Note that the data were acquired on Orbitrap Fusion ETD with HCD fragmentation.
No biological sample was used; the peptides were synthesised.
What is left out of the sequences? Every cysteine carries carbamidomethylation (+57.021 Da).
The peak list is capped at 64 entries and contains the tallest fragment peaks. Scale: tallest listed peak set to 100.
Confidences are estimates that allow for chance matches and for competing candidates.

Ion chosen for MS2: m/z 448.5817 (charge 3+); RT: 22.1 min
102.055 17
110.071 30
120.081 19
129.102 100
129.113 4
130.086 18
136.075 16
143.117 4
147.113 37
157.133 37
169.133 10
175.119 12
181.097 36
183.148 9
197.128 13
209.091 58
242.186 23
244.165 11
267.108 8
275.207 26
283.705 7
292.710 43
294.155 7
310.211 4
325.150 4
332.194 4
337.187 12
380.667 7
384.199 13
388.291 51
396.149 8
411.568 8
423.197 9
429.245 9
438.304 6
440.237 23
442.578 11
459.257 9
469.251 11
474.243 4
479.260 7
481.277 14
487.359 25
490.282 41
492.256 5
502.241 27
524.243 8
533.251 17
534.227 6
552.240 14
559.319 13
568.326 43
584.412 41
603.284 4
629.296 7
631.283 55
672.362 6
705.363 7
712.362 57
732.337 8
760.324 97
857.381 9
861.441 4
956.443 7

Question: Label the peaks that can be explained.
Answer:
ion	m/z
y(1)	147.11
y(2)	275.21
y(3)	388.29
y(4)	487.36
y(5)	584.41
y(5)^2+	292.71
y(8)^2+	490.28
y(10)^2+	568.33
y(11)^3+	411.57
b(2)	209.09
b(5)	502.24
b(6)	631.28
b(7)	760.32
b(7)^2+	380.67
b(8)	857.38
b(9)	956.44
y(1)-H2O	129.10
y(1)-NH3	130.09
y(8)-H2O^2+	481.28
y(10)-H2O^2+	559.32
a(2)	181.10
a(5)	474.24
a(6)	603.28
a(7)	732.34
prec-H2O^3+	442.58
prec^2+	672.36
int. PV-CO	169.13
int. PV	197.13
int. LK	242.19
int. HE	267.11
int. GVH	294.16
int. PVL	310.21
int. HEE	396.15
int. GVHE	423.20
int. PVLK	438.30
imm(E)	102.06
imm(H)	110.07

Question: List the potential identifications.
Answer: [Gln->pyro-Glu]-QPGVHEEPVLKK 99%